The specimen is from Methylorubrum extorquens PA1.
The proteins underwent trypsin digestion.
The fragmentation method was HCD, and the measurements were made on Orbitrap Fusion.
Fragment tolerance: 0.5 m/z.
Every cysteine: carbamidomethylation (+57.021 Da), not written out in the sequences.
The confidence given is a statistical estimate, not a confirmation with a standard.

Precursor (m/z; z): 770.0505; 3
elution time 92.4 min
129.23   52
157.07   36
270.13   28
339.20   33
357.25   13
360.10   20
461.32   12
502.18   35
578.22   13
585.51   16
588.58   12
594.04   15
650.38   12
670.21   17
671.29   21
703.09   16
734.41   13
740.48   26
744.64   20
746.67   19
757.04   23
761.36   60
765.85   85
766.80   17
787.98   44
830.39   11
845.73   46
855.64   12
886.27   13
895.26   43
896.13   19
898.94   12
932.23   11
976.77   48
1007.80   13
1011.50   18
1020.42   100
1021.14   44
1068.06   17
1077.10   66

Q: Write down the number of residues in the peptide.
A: Residue count: 21.

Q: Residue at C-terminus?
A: The residue is arginine (R).

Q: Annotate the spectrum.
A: 360.10 [y4+], 461.32 [y5+ +T], 703.09 [y13++], 845.73 [y16++ +DIG], 895.26 [y17++ +V], 976.77 [y18++ +Y], 1020.42 [y19++ +S], 157.07 [b1+ +(+43.01)-I], 270.13 [b2+ +L], 357.25 [b3+ +S], 339.20 [b3-H2O+], 502.18 [b4-H2O+], 650.38 [b11-H2O++], 129.23 [a1+], 734.41 [y7+ or b6+], 787.98 [y15++ or b14++]

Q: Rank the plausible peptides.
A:
#1 (+43.01)-ILSYVDIGRQEGAECLTGGAR (highly likely, 85%)

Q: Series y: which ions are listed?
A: y4, y5, y13, y16, y17, y18 and y19.

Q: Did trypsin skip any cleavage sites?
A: n = 1; after R9.

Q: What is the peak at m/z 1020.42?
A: m/z 1020.42 is identified as y19++, representing the last 19 residues (SYVDIGRQEGAECLTGGAR), charge 2+.